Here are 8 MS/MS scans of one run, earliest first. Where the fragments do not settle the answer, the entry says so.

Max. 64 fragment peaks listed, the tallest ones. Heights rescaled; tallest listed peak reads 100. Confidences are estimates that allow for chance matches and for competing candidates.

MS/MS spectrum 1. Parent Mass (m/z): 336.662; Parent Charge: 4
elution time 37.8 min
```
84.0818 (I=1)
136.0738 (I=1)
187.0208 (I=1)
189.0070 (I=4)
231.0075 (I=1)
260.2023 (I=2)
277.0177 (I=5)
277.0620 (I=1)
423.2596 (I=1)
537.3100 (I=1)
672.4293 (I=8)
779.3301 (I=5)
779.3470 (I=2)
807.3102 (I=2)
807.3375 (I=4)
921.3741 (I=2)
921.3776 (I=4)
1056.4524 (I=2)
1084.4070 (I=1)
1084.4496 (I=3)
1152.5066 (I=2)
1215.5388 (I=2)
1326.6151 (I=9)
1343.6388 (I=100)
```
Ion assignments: 260.2023 is y2 +IK; 423.2596 is y3 +Y; 537.3100 is y4 +N; 807.3102 is b6; 921.3741 is b7 +N; 1084.4070 is b8 +Y; 779.3301 is a6; 1343.6388 is precursor; 84.0818 is immonium K-NH3; 136.0738 is immonium Y
Candidate sequences: {"HKDEC(cam)HNYIK": "probable"}
Chemical formula: C57H86N18O18S

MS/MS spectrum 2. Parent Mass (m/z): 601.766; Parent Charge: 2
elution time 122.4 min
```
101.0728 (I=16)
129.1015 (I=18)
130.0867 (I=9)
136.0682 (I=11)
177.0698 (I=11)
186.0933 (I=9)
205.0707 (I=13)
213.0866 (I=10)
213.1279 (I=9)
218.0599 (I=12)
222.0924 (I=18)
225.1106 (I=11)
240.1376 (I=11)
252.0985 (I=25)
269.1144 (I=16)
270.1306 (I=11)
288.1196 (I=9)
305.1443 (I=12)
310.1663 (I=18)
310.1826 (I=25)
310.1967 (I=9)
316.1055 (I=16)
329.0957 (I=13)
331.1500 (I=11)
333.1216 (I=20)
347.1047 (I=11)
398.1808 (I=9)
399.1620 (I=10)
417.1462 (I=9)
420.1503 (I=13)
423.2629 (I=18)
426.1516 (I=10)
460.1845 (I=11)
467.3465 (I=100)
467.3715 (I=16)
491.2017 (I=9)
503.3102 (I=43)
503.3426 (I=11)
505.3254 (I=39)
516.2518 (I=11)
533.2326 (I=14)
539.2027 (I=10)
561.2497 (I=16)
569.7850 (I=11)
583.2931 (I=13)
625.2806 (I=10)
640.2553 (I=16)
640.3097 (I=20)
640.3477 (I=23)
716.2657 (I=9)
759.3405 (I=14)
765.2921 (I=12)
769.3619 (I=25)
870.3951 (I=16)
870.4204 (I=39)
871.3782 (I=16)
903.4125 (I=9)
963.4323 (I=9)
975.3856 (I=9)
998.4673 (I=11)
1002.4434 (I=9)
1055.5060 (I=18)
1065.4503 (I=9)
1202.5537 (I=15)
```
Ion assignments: 310.1826 is y2 +YK; 423.2629 is y3 +L; 583.2931 is y4 +C(cam); 640.3097 is y5 +G; 769.3619 is y6 +E; 870.3951 is y7 +T; 998.4673 is y8 +Q; 1055.5060 is y9 +G; 205.0707 is b2 +M(ox)G; 333.1216 is b3 +Q; 129.1015 is y1-H2O; 130.0867 is y1-NH3; 491.2017 is y8-NH3(2+); 316.1055 is b3-NH3; 417.1462 is b4-NH3; 716.2657 is b7-CH4SO; 177.0698 is a2; 288.1196 is int. TEG; 329.0957 is int. EGC(cam)-H2O; 331.1500 is int. GC(cam)L; 347.1047 is int. EGC(cam); 460.1845 is int. EGC(cam)L; 101.0728 is immonium Q
Candidate sequences: {"M(ox)GQTEGC(cam)LYK": "confident"}
Chemical formula: C49H79N13O18S2

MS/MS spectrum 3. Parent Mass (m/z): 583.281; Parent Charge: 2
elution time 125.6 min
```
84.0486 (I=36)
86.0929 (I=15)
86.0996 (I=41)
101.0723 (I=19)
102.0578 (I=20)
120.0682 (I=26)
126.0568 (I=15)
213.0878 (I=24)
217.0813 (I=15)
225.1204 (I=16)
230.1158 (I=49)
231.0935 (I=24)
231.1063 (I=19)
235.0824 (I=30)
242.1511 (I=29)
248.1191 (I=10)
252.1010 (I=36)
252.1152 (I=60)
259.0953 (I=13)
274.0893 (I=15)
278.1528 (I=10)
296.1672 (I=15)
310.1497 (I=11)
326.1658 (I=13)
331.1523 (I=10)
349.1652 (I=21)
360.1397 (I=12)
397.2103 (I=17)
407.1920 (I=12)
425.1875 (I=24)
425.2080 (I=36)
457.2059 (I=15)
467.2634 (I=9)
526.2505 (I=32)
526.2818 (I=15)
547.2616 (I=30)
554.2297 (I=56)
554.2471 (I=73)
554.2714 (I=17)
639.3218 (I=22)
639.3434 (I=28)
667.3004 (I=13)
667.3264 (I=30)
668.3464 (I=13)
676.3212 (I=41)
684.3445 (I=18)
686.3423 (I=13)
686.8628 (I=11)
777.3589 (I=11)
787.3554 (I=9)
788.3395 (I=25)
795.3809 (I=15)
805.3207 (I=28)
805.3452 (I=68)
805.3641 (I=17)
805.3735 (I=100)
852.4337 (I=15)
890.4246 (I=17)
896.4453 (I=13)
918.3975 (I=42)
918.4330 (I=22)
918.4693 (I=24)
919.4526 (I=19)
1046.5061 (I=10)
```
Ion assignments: 120.0682 is y1 +T; 248.1191 is y2 +Q; 526.2505 is y9(2+); 252.1152 is b2 +NH; 349.1652 is b3 +P; 547.2616 is b5 +PT; 676.3212 is b6 +E; 805.3452 is b7 +E; 918.4330 is b8 +L; 1046.5061 is b9 +Q; 102.0578 is y1-H2O; 230.1158 is y2-H2O; 231.0935 is y2-NH3; 896.4453 is y8-H2O; 235.0824 is b2-NH3; 331.1523 is b3-H2O; 787.3554 is b7-H2O; 788.3395 is b7-NH3; 777.3589 is a7; 278.1528 is int. PPT-H2O; 296.1672 is int. PPT; 360.1397 is int. TEE; 425.2080 is int. PPTE; 554.2471 is int. PPTEE; 667.3264 is int. PPTEEL; 86.0996 is immonium L/I; 101.0723 is immonium Q
Candidate sequences: {"NHPPTEELQT": "confident"}
Chemical formula: C49H76N14O19

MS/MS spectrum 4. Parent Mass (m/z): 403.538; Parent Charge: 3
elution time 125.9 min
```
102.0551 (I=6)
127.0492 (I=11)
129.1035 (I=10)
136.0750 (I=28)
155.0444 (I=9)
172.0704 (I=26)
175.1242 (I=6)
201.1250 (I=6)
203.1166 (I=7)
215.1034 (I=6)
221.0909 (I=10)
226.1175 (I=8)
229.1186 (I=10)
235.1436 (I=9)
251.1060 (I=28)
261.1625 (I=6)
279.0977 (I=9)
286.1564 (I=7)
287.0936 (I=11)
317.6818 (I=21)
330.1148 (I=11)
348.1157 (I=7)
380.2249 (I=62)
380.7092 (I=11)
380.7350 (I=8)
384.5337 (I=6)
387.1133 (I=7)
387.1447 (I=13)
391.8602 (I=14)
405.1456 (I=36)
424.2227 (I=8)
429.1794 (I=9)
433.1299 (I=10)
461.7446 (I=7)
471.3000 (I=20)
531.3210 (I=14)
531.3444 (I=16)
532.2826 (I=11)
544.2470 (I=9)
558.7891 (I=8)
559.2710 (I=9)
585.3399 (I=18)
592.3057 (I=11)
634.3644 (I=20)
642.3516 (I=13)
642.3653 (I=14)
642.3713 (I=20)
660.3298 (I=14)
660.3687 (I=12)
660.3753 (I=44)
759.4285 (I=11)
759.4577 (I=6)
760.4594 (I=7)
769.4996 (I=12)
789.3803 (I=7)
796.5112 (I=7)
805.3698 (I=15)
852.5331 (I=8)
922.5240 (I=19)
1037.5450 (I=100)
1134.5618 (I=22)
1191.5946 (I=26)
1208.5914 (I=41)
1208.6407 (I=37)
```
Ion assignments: 531.3210 is y4; 660.3687 is y5 +E; 759.4285 is y6 +V; 380.2249 is y6(2+); 922.5240 is y7 +Y; 461.7446 is y7(2+); 1037.5450 is y8 +D; 172.0704 is b2 +GN; 287.0936 is b3 +D; 129.1035 is y1-H2O; 642.3516 is y5-H2O; 1134.5618 is y9-NH3; 155.0444 is b2-NH3; 433.1299 is b4-NH3; 1208.5914 is precursor; 102.0551 is immonium E; 136.0750 is immonium Y
Candidate sequences: {"GNDYVEEVRK": "confident"}
Chemical formula: C51H81N15O19

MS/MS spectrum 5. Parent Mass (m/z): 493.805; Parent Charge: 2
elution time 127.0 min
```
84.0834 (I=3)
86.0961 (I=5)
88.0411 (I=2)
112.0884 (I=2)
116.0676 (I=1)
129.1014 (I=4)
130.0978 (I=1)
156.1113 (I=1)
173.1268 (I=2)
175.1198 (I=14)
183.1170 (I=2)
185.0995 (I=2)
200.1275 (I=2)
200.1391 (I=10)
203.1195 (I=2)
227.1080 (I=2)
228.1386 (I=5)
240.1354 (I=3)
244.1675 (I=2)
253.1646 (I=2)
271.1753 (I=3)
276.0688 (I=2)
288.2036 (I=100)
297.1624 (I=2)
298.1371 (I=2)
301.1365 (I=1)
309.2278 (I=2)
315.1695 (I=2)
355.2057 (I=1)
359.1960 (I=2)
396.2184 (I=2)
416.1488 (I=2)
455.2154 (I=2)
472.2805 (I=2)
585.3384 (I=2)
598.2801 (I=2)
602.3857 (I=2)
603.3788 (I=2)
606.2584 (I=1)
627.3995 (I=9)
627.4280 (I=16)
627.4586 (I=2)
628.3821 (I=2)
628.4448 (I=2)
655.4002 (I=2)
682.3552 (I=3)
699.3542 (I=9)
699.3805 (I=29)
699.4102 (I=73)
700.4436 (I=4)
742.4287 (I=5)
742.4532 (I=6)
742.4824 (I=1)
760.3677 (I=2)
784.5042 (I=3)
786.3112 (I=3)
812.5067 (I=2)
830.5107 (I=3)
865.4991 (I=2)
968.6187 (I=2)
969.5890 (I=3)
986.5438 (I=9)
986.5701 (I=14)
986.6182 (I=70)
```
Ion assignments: 175.1198 is y1 +R; 288.2036 is y2 +I; 699.4102 is b7; 812.5067 is b8 +I; 271.1753 is y2-NH3; 183.1170 is b2-H2O; 298.1371 is b3-H2O; 682.3552 is b7-NH3; 173.1268 is a2; 84.0834 is immonium K-NH3; 86.0961 is immonium L/I; 88.0411 is immonium D; 112.0884 is immonium R-NH3
Candidate sequences: {"SLDVVGKIR": "possible"}

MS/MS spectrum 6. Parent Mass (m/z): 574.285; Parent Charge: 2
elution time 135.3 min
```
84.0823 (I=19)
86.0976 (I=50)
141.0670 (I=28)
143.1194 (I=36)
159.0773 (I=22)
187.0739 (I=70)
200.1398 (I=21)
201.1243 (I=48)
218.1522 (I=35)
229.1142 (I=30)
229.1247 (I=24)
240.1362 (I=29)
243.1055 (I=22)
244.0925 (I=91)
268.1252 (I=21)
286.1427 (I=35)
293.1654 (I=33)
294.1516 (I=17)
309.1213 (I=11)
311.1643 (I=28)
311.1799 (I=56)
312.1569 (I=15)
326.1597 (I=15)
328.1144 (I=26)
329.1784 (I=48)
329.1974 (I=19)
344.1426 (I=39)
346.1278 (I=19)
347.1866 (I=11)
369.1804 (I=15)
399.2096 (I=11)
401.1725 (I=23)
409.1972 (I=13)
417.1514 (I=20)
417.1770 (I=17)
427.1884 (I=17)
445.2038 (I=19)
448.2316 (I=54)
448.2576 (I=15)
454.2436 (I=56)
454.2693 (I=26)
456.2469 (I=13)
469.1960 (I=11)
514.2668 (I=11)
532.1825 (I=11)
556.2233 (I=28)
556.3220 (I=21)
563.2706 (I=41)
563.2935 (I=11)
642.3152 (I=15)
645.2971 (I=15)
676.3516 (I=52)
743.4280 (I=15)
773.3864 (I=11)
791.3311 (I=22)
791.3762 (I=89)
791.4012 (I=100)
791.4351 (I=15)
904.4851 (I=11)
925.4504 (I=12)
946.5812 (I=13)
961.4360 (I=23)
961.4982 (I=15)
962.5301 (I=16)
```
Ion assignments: 218.1522 is y2 +AK; 347.1866 is y3 +E; 448.2316 is y4 +T; 563.2706 is y5 +D; 676.3516 is y6 +I; 791.3762 is y7 +D; 904.4851 is y8 +I; 961.4982 is y9 +G; 187.0739 is b2 +AD; 244.0925 is b3 +G; 200.1398 is y2-H2O; 201.1243 is y2-NH3; 329.1784 is y3-H2O; 773.3864 is y7-H2O; 159.0773 is a2; 286.1427 is int. DGI; 328.1144 is int. DTE-H2O; 344.1426 is int. DID; 346.1278 is int. DTE; 401.1725 is int. DGID; 84.0823 is immonium K-NH3; 86.0976 is immonium L/I
Candidate sequences: {"ADGIDIDTEAK": "confident"}
Chemical formula: C47H78N12O21

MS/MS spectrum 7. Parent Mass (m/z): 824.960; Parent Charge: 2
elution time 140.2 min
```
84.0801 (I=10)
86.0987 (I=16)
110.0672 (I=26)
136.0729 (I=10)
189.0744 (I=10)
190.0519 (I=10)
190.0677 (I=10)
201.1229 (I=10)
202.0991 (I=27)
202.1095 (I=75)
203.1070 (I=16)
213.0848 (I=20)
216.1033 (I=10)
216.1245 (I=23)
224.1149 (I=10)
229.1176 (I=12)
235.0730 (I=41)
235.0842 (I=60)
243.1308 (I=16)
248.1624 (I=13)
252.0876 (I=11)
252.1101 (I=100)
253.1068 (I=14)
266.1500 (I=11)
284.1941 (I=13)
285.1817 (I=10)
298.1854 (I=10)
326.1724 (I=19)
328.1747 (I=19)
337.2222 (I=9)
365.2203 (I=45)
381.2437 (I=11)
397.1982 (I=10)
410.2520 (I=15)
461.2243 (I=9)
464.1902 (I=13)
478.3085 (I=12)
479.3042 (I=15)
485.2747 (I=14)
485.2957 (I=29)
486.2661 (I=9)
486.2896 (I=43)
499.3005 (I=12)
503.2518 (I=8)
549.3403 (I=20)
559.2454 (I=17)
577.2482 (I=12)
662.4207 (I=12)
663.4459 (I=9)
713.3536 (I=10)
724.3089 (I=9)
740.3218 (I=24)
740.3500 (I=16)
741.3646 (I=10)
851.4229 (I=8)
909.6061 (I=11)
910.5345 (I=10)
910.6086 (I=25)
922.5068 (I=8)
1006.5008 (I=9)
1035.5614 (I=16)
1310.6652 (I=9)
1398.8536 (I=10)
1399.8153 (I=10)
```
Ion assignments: 248.1624 is y2 +TK; 909.6061 is y9; 252.1101 is b2 +NH; 464.1902 is b4 +PD; 740.3500 is b6 +LY; 503.2518 is b9(2+) +PPA; 235.0842 is b2-NH3; 559.2454 is b5-H2O; 224.1149 is a2; 266.1500 is int. PPA; 326.1724 is int. PDL; 365.2203 is int. PPAV; 478.3085 is int. PPAVL; 549.3403 is int. PPAVLA; 84.0801 is immonium K-NH3; 86.0987 is immonium L/I; 136.0729 is immonium Y; 741.3646 is b6 13C
Candidate sequences: {"NHPDLYPPAVLALTK": "probable"}
Chemical formula: C77H121N19O21

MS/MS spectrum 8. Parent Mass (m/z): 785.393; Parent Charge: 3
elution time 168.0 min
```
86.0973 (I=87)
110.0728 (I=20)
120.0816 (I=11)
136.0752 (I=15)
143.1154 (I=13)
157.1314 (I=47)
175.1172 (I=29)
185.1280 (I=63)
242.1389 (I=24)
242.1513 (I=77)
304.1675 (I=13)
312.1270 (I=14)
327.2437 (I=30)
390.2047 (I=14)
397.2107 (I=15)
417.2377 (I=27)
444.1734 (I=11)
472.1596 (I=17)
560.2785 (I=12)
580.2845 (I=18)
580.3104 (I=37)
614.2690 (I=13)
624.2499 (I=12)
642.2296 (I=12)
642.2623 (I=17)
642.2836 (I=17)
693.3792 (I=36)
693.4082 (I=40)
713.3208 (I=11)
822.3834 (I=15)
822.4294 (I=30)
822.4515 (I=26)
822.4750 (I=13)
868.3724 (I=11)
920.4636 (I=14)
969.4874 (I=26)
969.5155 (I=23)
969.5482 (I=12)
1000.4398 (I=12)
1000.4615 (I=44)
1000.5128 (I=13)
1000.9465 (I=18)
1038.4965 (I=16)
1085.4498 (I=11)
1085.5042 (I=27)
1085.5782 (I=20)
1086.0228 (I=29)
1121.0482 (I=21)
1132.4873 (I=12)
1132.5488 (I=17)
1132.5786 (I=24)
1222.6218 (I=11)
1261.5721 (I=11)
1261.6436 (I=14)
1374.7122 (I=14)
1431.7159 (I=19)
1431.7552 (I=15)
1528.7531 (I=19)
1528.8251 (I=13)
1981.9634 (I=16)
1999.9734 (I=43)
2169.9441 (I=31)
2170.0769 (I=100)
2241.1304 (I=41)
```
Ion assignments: 175.1172 is y1 +R; 304.1675 is y2 +E; 417.2377 is y3 +L; 580.3104 is y4 +Y; 693.3792 is y5 +L; 822.4294 is y6 +E; 969.5155 is y7 +F; 1132.5786 is y8 +Y; 1261.6436 is y9 +E; 1374.7122 is y10 +L; 1431.7159 is y11 +G; 1528.7531 is y12 +P; 920.4636 is y15(2+) +SSH; 1999.9734 is y16 +C(cam); 1000.4615 is y16(2+); 2170.0769 is y18 +GL; 1085.5042 is y18(2+); 2241.1304 is y19 +A; 1121.0482 is y19(2+); 185.1280 is b2 +LA; 242.1513 is b3 +G; 1222.6218 is b12; 969.4874 is b17(2+); 1981.9634 is y16-H2O; 822.3834 is b15-H2O(2+); 157.1314 is a2; 390.2047 is int. FEL; 397.2107 is int. PGLE; 472.1596 is int. C(cam)SSH; 560.2785 is int. PGLEY; 86.0973 is immonium L/I; 110.0728 is immonium H; 120.0816 is immonium F; 136.0752 is immonium Y; 1000.9465 is y16(2+) 13C; 1086.0228 is y18(2+) 13C
Candidate sequences: {"LAGLC(cam)SSHPGLEYFELYLER": "confident"}
Chemical formula: C107H160N26O32S

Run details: The specimen is from Xenopus laevis. Proteome analysis of blastocoel fluid from Xenopus laevis embryos to identify secreted proteins, using sensitive nanoLC-MS/MS with miniaturized spray columns. Protein digestion was performed with trypsin.